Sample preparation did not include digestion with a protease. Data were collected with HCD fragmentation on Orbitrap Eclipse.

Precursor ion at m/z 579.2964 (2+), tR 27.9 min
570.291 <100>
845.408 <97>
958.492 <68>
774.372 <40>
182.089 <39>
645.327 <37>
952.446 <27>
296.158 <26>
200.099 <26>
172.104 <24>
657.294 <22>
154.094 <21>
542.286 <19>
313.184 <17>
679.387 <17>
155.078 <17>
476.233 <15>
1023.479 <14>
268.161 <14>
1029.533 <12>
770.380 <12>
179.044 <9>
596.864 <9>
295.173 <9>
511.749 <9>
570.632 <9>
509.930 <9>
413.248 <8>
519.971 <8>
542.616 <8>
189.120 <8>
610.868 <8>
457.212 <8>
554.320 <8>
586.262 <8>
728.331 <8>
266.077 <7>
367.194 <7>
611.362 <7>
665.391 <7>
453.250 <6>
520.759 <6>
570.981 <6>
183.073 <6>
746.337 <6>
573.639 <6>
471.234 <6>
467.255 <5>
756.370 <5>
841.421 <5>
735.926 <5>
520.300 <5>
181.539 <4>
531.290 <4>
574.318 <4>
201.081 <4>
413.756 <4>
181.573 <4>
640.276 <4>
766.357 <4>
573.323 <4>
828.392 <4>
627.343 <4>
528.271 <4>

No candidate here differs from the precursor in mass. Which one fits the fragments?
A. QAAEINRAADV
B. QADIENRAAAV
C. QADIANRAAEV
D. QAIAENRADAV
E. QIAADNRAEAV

D.

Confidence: firm, 99%
Fragment ions: 189.120 = y2+, 531.290 = y5+, 645.327 = y6+, 774.372 = y7+, 845.408 = y8+, 958.492 = y9+, 1029.533 = y10+, 200.099 = b2+, 313.184 = b3+, 520.759 = b10++, 756.370 = y7-H2O+, 828.392 = y8-NH3+, 471.234 = y9-NH3++, 183.073 = b2-NH3+, 295.173 = b3-H2O+, 296.158 = b3-NH3+, 367.194 = b4-NH3+, 952.446 = b9-NH3+, 476.233 = b9-H2O++, 1023.479 = b10-NH3+, 511.749 = b10-H2O++, 570.291 = parent-H2O++, 457.212 = int(NRAD)